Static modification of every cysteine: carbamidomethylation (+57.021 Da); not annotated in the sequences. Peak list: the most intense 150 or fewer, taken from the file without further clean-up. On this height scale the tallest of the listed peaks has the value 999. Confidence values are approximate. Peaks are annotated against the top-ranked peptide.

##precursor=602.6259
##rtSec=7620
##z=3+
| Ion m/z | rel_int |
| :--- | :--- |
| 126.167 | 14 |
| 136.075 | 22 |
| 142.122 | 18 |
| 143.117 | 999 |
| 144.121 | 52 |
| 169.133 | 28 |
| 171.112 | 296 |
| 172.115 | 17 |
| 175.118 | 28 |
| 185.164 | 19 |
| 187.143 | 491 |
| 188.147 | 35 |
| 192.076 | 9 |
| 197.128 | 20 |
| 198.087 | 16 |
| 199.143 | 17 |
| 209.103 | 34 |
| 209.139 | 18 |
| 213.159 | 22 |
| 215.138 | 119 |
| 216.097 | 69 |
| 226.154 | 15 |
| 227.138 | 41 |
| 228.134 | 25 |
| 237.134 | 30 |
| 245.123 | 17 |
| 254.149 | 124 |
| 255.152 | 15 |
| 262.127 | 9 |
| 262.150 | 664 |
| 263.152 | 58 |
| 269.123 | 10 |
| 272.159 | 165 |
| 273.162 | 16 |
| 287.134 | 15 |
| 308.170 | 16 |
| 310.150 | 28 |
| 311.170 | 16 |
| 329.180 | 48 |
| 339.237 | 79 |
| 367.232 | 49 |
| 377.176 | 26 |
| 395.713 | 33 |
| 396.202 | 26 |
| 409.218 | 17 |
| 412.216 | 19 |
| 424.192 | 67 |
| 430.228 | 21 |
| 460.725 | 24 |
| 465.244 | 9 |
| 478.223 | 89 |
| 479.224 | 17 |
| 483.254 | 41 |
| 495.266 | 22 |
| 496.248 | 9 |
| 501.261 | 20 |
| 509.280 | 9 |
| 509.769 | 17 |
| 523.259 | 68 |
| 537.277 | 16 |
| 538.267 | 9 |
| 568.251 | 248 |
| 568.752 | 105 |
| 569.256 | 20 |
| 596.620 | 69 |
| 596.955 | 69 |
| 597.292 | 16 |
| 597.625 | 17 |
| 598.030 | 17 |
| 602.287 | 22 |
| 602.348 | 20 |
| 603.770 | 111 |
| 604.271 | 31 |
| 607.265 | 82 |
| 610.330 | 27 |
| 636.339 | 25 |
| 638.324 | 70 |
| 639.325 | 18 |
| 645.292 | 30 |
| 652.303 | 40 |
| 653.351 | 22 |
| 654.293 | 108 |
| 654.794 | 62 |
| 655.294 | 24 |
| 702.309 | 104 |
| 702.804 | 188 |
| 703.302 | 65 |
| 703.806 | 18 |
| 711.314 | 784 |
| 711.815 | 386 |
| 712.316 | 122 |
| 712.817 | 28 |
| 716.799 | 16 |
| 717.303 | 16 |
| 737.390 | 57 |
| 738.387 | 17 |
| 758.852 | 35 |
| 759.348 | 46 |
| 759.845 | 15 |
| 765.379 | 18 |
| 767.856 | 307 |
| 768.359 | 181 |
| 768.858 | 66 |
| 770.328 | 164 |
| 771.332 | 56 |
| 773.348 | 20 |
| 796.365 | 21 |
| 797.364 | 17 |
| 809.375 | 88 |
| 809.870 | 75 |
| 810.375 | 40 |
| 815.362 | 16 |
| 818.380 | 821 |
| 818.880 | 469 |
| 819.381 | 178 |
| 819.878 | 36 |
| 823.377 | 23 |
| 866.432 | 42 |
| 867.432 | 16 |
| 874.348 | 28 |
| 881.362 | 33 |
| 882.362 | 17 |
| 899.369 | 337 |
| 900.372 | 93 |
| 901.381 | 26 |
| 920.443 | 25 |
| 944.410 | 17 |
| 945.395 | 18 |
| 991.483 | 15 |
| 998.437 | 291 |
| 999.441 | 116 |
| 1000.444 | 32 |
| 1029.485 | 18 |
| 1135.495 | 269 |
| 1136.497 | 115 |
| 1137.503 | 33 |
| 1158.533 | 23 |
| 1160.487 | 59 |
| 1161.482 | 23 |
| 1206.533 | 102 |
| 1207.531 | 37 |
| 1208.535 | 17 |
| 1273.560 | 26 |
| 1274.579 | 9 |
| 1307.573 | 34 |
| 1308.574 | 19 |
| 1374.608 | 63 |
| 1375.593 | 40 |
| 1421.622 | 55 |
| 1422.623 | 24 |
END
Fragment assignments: y1+ +R 175.118, y2+ +S 262.150, y3+ +D 377.176, y4+ +T 478.223, y5+ +E 607.265, y6+ +Y 770.328, y7+ +E 899.369, y8+ +V 998.437, y9+ +H 1135.495, y9++ 568.251, y10+ +A 1206.533, y11+ +T 1307.573, y11++ 654.293, y12+ +N 1421.622, y12++ 711.314, y13++ +I 767.856, y14++ +T 818.380, b2+ +GI 171.112, b3+ +T 272.159, y2-NH3+ 245.123, y7-H2O+ 881.362, y11-H2O++ 645.292, y12-H2O++ 702.309, y12-NH3++ 702.804, y13-H2O++ 758.852, y13-NH3++ 759.348, y14-H2O++ 809.375, b3-H2O+ 254.149, b4-H2O+ 367.232, b8-H2O++ 395.713, b8-NH3++ 396.202, b10-H2O++ 509.769, a2+ 143.117, p-H2O+++ 596.620, IT-CO internal 187.143, IT-H2O internal 197.128, NT-H2O internal 198.087, AH internal 209.103, HV-CO internal 209.139, IT internal 215.138, NT internal 216.097, IN internal 228.134, HV internal 237.134, NTA-H2O internal 269.123, NTA internal 287.134, AHV internal 308.170, TAH internal 310.150, TIN-H2O internal 311.170, TIN internal 329.180, TAHV internal 409.218, NTAH internal 424.192, TINT internal 430.228, imm(Y) 136.075, a2+ iso1 144.121, b2+ iso1 172.115, IT-CO internal iso1 188.147, b3-H2O+ iso1 255.152, y2+ iso1 263.152, b3+ iso1 273.162, y4+ iso1 479.224, y9++ iso1 568.752, y9++ iso2 569.256, p-H2O+++ iso1 596.955, p-H2O+++ iso2 597.292, p-H2O+++ iso3 597.625, y11++ iso1 654.794, y11++ iso2 655.294, y12-NH3++ iso1 703.302, y12-NH3++ iso2 703.806, y12++ iso1 711.815, y12++ iso2 712.316, y12++ iso3 712.817, y13-NH3++ iso1 759.845, y13++ iso1 768.359, y13++ iso2 768.858, y6+ iso1 771.332, y14-H2O++ iso1 809.870, y14-H2O++ iso2 810.375, y14++ iso1 818.880, y14++ iso2 819.381, y14++ iso3 819.878, y7-H2O+ iso1 882.362, y7+ iso1 900.372, y7+ iso2 901.381, y8+ iso1 999.441, y8+ iso2 1000.444, y9+ iso1 1136.497, y9+ iso2 1137.503, y10+ iso1 1207.531, y10+ iso2 1208.535, y11+ iso1 1308.574, y12+ iso1 1422.623
ID: GITINTAHVEYETDSR
P(correct): 99%
Modifications: none
Elemental formula: C76H120N22O29
Precursor error: -1.8 ppm
Cleavages seen: 14 of 15

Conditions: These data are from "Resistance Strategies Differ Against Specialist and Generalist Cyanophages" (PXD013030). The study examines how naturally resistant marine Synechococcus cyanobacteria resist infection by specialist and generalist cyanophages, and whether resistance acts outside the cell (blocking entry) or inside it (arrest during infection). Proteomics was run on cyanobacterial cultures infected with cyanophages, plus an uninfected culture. Recorded for this sample: organism: Synechococcus; treatment: cyanophage infection. The sample was digested using trypsin. Instrument: Q Exactive (fragmentation by HCD).